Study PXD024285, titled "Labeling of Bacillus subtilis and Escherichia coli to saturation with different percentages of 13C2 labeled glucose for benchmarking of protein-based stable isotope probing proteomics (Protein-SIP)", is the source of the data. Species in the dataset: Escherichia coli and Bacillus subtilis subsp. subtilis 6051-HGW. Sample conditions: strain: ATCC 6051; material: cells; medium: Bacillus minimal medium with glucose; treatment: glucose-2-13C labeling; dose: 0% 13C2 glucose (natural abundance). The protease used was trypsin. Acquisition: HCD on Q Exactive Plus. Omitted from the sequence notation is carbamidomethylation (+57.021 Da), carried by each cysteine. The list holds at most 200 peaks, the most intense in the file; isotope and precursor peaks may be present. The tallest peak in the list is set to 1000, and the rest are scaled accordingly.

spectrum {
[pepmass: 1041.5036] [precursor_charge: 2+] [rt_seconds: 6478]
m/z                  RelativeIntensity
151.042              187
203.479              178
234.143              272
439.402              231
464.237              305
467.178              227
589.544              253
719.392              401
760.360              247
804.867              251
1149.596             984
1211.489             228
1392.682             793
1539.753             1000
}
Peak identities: [(234.143, "y2"), (464.237, "y4"), (719.392, "y7"), (1149.596, "y11"), (1392.682, "y13"), (1539.753, "y14")]
Interpretation: GAVADEFGWTTEVAALTESK [0.90]
PTMs: none | Intensity explained: 68% | Bonds covered: 6 of 19 | From protein: Branched-chain-amino-acid aminotransferase 2 (ilvK, P39576) | Location: 344-363